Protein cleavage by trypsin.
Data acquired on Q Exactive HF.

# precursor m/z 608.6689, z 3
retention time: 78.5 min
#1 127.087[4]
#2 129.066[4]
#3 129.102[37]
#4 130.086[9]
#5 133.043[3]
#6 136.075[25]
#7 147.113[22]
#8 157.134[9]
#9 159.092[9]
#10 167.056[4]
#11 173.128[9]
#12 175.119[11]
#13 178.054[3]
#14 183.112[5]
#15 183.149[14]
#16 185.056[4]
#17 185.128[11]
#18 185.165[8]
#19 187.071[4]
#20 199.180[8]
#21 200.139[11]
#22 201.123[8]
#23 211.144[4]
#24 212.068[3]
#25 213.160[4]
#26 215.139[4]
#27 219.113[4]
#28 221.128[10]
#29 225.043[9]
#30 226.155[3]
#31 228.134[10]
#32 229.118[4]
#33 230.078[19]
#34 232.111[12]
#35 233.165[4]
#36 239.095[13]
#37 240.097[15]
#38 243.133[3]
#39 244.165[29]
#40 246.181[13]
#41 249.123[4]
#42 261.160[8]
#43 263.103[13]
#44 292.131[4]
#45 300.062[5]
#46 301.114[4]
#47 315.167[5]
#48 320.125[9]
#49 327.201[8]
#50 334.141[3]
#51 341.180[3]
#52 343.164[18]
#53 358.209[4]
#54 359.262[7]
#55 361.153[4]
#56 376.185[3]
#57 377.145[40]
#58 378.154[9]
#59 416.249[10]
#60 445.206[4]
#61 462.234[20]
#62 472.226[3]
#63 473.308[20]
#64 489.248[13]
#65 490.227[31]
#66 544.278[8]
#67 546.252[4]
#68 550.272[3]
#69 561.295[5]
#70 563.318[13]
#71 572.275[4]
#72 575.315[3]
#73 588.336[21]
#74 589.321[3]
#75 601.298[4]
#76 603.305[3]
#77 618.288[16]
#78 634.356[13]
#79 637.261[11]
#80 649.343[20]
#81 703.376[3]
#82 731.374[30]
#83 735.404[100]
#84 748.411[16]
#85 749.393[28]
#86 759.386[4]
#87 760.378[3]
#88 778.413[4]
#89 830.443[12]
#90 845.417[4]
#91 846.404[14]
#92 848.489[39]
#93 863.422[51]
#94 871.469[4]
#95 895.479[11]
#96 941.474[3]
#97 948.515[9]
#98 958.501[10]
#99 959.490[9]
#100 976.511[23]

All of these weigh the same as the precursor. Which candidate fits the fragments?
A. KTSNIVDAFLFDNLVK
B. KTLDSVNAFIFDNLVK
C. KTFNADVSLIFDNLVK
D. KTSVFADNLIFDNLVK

D, which is KTSVFADNLIFDNLVK. Matched b and y ions: 9 for A, 8 for B, 9 for C and 14 for D.

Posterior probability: 0.99
Peak assignments: 147.113 -> y1 +K; 246.181 -> y2 +V; 359.262 -> y3 +L; 473.308 -> y4 +N; 588.336 -> y5 +D; 735.404 -> y6 +F; 848.489 -> y7 +I; 159.092 -> b3^2+ +KTS; 416.249 -> b4 +V; 563.318 -> b5 +F; 634.356 -> b6 +A; 749.393 -> b7 +D; 863.422 -> b8 +N; 976.511 -> b9 +L; 129.102 -> y1-H2O; 130.086 -> y1-NH3; 731.374 -> b7-H2O; 845.417 -> b8-H2O; 846.404 -> b8-NH3; 958.501 -> b9-H2O; 959.490 -> b9-NH3; 830.443 -> b15-H2O^2+; 948.515 -> a9; 185.165 -> int. LV-CO; 187.071 -> int. AD; 200.139 -> int. NL-CO; 213.160 -> int. LV; 219.113 -> int. FA; 228.134 -> int. NL; 230.078 -> int. DN; 233.165 -> int. IF-CO; 261.160 -> int. IF; 263.103 -> int. FD; 301.114 -> int. ADN; 327.201 -> int. NLV; 334.141 -> int. FAD; 343.164 -> int. DNL; 376.185 -> int. IFD; 377.145 -> int. FDN; 490.227 -> int. IFDN
Likely also present: C(cam)VTFEVEQVIEMNPK, charge 3, m/z 608.30; its peaks: 244.165 -> y2; 358.209 -> y3; 361.153 -> b3; 489.248 -> y4; 618.288 -> y5; 637.261 -> b5